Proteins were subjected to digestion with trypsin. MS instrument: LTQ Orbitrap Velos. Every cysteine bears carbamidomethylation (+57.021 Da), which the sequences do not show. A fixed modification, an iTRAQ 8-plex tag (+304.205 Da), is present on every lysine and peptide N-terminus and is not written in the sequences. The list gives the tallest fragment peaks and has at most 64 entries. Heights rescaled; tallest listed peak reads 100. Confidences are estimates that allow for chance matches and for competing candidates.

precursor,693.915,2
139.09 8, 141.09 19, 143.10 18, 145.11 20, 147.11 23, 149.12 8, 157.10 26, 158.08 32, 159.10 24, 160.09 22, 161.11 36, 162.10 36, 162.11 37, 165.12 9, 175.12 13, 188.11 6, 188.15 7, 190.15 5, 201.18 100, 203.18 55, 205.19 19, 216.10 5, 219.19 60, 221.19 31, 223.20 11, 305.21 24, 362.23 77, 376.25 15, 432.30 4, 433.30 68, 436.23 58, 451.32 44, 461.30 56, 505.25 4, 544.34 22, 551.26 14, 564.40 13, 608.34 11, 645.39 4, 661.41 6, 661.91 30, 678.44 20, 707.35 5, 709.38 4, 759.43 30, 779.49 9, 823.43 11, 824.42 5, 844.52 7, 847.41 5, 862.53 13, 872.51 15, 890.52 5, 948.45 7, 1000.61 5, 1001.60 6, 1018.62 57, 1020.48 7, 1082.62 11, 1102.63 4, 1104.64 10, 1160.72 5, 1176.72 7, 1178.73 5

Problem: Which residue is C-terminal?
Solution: K, that is, lysine.

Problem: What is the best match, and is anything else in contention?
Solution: GVM(ox)TNLK
Estimated probability: 99%

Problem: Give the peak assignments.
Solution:
305.21	whole tag
362.23	b1
433.30	a2
451.32	y1
461.30	b2
544.34	b3-CH4SO
564.40	y2
608.34	b3
661.41	y3-NH3
661.91	parent-CH4SO++
678.44	y3
709.38	b4
759.43	b5-CH4SO
779.49	y4
823.43	b5
862.53	y5-CH4SO
872.51	b6-CH4SO

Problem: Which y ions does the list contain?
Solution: y1, y2, y3 and y4.

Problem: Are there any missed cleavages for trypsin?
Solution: None were missed.

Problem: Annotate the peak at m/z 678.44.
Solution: The peak at m/z 678.44 is the ion y3, which here means the last 3 residues (NLK), charge 1+.

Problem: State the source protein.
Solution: Small ribosomal subunit protein uS8c (rps8, A0T0J2), residues 111 to 117.